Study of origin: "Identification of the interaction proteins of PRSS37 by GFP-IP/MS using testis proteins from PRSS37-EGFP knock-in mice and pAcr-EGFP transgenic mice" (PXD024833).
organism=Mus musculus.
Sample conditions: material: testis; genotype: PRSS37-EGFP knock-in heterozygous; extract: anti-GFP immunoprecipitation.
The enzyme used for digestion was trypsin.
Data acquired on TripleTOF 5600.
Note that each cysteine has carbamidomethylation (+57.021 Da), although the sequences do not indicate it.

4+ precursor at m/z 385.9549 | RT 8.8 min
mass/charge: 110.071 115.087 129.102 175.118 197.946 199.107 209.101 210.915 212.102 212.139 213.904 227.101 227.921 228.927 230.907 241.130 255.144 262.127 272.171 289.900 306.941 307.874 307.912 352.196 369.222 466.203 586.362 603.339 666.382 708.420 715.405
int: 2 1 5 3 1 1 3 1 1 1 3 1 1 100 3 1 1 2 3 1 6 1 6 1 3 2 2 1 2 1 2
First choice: HAAADAKPESLM[Oxidation]KR (low)
Observed mass: 1539.790 Da
Labelled peaks: 175.12 y1, 209.10 b2, 466.20 b5, 715.41 y6-CH4SO, 262.13 b3-H2O, 110.07 immonium H